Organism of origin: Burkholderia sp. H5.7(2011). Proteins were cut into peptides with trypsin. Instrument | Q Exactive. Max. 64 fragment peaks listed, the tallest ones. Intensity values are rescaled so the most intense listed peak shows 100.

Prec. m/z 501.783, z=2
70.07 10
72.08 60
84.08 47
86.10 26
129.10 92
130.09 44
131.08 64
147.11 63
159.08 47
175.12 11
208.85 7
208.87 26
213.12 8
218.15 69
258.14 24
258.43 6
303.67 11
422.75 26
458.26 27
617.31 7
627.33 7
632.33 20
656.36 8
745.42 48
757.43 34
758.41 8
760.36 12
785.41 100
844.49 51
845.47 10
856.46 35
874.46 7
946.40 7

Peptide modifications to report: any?
The answer is no.

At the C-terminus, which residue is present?
K (lysine).

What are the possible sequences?
#1 SAVIREEAK: firm, 99%

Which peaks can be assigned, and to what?
72.08 → immonium V
84.08 → immonium K-NH3
86.10 → immonium L/I
129.10 → y(1)-H2O
130.09 → y(1)-NH3
131.08 → a(2)
147.11 → y(1)
159.08 → b(2)
218.15 → y(2)
258.14 → b(3)
422.75 → y(7)++
458.26 → y(8)++
632.33 → y(5)
745.42 → y(6)
785.41 → b(7)
844.49 → y(7)